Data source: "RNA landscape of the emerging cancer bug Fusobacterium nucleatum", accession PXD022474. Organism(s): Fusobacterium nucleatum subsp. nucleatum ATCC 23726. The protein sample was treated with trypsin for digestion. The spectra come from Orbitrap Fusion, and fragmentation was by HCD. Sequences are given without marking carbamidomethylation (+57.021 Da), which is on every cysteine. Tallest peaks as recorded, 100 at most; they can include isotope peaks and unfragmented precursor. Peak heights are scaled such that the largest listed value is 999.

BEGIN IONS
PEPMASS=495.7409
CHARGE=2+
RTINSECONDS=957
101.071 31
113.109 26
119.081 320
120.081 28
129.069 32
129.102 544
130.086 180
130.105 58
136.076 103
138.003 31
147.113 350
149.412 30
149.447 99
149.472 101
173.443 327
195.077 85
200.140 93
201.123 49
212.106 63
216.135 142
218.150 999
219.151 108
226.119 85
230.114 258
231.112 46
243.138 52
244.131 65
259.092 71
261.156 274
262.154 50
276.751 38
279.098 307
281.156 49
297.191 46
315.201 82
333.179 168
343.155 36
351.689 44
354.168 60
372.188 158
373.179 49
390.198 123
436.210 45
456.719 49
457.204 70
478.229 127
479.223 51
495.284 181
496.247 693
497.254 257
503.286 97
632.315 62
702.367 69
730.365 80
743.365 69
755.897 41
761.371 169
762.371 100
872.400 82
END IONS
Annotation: 129.102 [y1-H2O] | 147.113 [y1] | 261.156 [y2] | 230.114 [b2] | 130.086 [y1-NH3] | 761.371 [y6] | 372.188 [y3-H2O] | 390.198 [y3] | 762.371 [y6 iso1] | 503.286 [y4] | 872.400 [y7-NH3] | 743.365 [y6-H2O] | 244.131 [y2-NH3] | 212.106 [b2-H2O] | 130.105 [y1-H2O iso1] | 243.138 [y4-H2O²⁺] | 436.210 [y7-H2O²⁺] | 101.071 [Q immonium]
Putative peptide: TQEEIENK - 99%
Intensity explained: 34%
Backbone bonds with an ion: 5 of 7
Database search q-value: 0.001
Protein match: PSP1 C-terminal domain protein (yaaT, D5REE9)
Precursor neutral mass: 989.467 Da
Residues the ladder does not order: T1-Q2